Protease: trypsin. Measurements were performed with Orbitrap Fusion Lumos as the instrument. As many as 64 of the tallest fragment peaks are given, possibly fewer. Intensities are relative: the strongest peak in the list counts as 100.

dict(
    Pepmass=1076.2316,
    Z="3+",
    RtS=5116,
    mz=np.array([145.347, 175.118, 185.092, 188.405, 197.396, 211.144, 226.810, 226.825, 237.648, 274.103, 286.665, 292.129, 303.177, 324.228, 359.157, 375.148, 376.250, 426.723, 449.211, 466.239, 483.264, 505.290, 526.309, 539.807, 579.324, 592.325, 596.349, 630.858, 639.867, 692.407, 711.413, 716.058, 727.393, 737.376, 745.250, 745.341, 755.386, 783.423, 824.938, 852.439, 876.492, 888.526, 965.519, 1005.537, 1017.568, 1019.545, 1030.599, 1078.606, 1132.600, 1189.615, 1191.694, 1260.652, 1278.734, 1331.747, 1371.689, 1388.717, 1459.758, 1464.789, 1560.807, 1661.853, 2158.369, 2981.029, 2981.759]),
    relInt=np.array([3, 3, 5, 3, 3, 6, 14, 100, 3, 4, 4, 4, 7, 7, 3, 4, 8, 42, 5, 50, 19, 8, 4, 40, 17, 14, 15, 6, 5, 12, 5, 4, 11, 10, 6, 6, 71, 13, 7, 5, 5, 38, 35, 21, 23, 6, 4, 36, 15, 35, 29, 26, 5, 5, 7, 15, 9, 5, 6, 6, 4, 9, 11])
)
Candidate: [TMTpro]-AESYPLLLSADTTTAQAGDEPVLIYQR
How sure: 99%
Chemical formula: C137[13C]7H229N33[15N]2O48
Calculated monoisotopic mass: 3225.6730 Da
Matched intensity: 59%
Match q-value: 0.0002
Annotated peaks: 175.118: y1, 303.177: y2, 466.239: y3, 579.324: y4, 692.407: y5, 888.526: y7, 1017.568: y8, 1132.600: y9, 1189.615: y10, 1260.652: y11, 1388.717: y12, 1459.758: y13, 1560.807: y14, 1661.853: y15, 376.250: b1, 505.290: b2, 592.325: b3, 755.386: b4, 852.439: b5, 965.519: b6, 1078.606: b7, 1191.694: b8, 1278.734: b9, 1464.789: b11, 449.211: y3-NH3, 1371.689: y12-NH3, 737.376: b4-H2O, 1331.747: b10-H2O, 727.393: a4, 211.144: int PL, 274.103: int SAD, 292.129: int YQ, 324.228: int PLL, 375.148: int SADT